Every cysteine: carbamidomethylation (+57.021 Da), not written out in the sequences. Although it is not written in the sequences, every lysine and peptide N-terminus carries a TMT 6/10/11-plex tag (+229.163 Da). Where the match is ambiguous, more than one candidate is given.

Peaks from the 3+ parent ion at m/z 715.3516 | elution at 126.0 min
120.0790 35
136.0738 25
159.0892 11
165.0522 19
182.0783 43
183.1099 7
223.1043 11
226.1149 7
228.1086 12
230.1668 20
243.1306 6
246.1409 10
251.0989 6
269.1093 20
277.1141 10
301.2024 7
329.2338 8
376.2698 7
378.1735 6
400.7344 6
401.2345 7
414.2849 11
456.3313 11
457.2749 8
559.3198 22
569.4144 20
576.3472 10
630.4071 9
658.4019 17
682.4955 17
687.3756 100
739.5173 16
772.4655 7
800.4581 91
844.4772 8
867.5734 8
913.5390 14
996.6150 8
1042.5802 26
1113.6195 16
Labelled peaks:
120.0790,imm(F)
136.0738,imm(Y)
182.0783,y1+
230.1668,cleaved tag
243.1306,internal IE
251.0989,y2-H2O+
269.1093,y2+
277.1141,internal FE
329.2338,b1+
559.3198,b3+
687.3756,b4+
772.4655,a5+
800.4581,b5+
913.5390,b6+
1042.5802,b7+
1113.6195,b8+
Leading candidate: VTEQLIEAISNGDFESY
Estimated confidence: confident
Alternative assignments: n/a
Elemental formula: C92[13C]4H147N20[15N]O34
Precursor error: -9.0 ppm
Bonds covered: 9 of 16
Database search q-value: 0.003
Protein match: Calcium/calmodulin-dependent protein kinase type II subunit alpha (Camk2a, P11798)
Organism: Mus musculus
Specificity: one end was not made by the enzyme

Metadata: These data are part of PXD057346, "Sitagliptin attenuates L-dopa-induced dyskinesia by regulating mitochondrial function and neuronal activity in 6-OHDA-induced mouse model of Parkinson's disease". Sample from Mus musculus. Striatal proteins digested on S-Trap with trypsin/LysC, TMT 11-plex labelled, pooled, high-pH reversed-phase fractionated into 24 fractions; nanoLC on C18 with Orbitrap Exploris 240 plus FAIMS Pro (CV -45/-60), HCD MS/MS. Sample conditions: run type: fraction series; material: striatum; mixed conditions: vehicle + L-dopa and sitagliptin + L-dopa; fraction: fraction 03. Protease: trypsin. Fragment spectra were generated by HCD and measured on Orbitrap Exploris 240.